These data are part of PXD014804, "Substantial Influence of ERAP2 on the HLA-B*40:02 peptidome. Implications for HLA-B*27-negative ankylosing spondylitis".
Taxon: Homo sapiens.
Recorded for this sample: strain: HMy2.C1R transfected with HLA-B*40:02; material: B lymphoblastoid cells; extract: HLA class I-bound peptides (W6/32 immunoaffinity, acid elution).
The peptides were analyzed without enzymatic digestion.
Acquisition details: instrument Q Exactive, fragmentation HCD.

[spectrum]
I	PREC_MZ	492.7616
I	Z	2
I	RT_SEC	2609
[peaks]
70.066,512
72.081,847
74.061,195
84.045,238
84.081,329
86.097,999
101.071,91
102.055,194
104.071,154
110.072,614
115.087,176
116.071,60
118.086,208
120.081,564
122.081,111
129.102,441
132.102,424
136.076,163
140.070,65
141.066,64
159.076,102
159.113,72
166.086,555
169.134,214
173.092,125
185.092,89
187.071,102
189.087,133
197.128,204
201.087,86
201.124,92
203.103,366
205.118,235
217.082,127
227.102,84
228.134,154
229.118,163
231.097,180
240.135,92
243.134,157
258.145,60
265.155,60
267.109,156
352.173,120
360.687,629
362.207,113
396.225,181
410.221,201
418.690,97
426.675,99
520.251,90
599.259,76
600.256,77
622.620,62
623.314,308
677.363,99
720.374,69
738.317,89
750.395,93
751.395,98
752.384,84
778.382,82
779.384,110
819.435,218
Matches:
1. KEHVEPVF: favoured
Precursor neutral mass: 983.509 Da
Interpreted peaks:
imm. P	70.066
imm. V	72.081
imm. E-H2O	84.045
imm. K-NH3	84.081
imm. E	102.055
imm. H	110.072
imm. F	120.081
y1	166.086
b2-H2O	240.135
b2	258.145
y2	265.155
b6-NH3²⁺	352.173
b6²⁺	360.687
y3	362.207
b7²⁺	410.221
b5	623.314
b6	720.374
b7	819.435